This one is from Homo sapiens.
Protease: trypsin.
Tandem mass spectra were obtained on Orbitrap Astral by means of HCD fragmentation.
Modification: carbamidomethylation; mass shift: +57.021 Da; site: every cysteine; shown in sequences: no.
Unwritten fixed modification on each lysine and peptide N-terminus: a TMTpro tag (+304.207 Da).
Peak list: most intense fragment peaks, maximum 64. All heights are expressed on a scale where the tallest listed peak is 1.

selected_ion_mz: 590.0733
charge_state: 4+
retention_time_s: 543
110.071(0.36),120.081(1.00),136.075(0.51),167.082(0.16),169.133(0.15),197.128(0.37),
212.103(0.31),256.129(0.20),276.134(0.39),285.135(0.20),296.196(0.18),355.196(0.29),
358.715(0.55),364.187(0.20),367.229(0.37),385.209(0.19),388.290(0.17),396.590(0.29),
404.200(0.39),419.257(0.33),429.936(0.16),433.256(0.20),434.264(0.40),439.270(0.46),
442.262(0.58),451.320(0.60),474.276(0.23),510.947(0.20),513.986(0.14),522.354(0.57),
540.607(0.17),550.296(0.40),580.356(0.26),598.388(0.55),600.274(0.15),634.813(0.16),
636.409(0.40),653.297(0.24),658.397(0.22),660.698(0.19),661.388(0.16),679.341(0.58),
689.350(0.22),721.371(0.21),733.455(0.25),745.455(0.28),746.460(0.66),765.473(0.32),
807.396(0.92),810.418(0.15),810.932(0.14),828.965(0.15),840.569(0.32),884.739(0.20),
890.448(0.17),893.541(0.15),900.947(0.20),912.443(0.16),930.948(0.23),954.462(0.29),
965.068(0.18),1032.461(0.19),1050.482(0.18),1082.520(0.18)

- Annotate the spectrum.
  451.320 [y1], 522.354 [y2], 636.409 [y3], 733.455 [y4], 367.229 [y4++], 419.257 [b1], 550.296 [b2], 679.341 [b3], 807.396 [b4], 954.462 [b5], 1082.520 [b6], 358.715 [y4-NH3++], 355.196 [internal SVAP], 120.081 [Imm-F]

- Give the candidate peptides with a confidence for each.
  NMEQFQVSVSVAPNAK
Reliability: 99%

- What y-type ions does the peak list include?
  y1, y2, y3 and y4.

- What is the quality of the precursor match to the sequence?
  The theoretical value, m/z 590.0749, yields a relative error of -2.8 ppm.